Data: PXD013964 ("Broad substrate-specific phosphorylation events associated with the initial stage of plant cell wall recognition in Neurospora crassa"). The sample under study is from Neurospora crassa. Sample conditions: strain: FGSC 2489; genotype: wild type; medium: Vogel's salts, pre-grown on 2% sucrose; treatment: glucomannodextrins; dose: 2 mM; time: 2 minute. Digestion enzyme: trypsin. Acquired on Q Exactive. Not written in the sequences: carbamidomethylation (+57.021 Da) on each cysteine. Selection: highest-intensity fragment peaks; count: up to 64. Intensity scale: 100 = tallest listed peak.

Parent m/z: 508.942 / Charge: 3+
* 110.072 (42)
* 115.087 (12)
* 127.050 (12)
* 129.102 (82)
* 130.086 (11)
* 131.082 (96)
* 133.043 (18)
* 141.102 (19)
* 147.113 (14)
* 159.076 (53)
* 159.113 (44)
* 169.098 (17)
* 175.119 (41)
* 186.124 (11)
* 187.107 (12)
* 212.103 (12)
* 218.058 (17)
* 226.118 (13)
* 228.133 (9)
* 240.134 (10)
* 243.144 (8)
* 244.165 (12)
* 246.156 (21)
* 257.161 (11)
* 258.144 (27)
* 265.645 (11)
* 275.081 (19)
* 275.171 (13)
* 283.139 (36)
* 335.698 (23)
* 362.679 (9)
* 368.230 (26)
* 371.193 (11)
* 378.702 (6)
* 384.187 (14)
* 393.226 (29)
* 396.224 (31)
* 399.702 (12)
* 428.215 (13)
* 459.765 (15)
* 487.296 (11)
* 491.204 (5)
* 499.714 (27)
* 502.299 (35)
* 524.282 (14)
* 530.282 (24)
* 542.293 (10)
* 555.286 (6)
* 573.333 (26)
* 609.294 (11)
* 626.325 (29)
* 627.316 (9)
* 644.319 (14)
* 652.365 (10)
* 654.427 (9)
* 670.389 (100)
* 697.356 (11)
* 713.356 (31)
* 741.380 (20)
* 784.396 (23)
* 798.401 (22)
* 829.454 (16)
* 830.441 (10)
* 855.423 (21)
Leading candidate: SAGGKPTNAAPAGGIQK 99%
Mods: none
Formula: C64H109N21O22
Share of listed intensity explained: 52%
Bond coverage: 8 of 16
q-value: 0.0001
Protein match: RNA binding domain-containing protein (NCU01793, Q1K554)
Location: 31-47
Protein's organism: Neurospora crassa
Precursor neutral mass: 1523.804 Da
Peak identities: 129.102: y1-H2O; 130.086: y1-NH3; 131.082: a2; 147.113: y1; 159.076: b2; 226.118: internal PAG; 228.133: internal GGI; 240.134: internal AAP; 243.144: y5-NH3++; 257.161: y2-H2O; 258.144: y2-NH3; 275.171: y2; 283.139: internal PAGG; 335.698: y7++; 384.187: b5-NH3; 396.224: internal PAGGI; 428.215: b10++; 502.299: y5; 524.282: internal PAGGIQ; 573.333: y6; 670.389: y7; 713.356: b8; 784.396: b9; 855.423: b10